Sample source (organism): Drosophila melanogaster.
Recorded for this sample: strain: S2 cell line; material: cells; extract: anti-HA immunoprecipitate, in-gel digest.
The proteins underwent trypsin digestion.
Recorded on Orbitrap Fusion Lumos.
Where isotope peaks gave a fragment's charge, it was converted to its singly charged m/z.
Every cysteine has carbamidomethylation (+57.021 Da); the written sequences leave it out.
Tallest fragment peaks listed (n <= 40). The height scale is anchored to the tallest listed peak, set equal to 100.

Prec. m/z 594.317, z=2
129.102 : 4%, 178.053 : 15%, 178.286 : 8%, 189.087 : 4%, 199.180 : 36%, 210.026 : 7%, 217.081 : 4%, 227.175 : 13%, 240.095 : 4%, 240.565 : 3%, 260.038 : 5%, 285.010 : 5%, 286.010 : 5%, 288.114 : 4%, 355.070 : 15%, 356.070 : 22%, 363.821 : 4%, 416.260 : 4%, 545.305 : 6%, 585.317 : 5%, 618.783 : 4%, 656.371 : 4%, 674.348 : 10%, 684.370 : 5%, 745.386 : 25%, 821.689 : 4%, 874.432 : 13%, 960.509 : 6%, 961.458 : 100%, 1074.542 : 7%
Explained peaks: y4 at 416.26 | y5 +E at 545.31 | y6 +E at 674.35 | y7 +A at 745.39 | y8 +E at 874.43 | y9 +S at 961.46 | y10 +L at 1074.54 | b2 +LL at 227.18 | a2 at 199.18 | parent-H2O^2 at 585.32 | internal SE-CO at 189.09 | internal SE at 217.08
Proposed peptide: LLSEAEEAGIR [99%]
Elemental formula: C50H86N14O19
Theoretical neutral mass: 1186.6194 Da
Bonds covered: 7 of 10
Protein match: RH42690p (Dmel\CG3198, Q9W3X8)
Observed mass: 1186.619 Da
Stretches of unproven order: A8-R11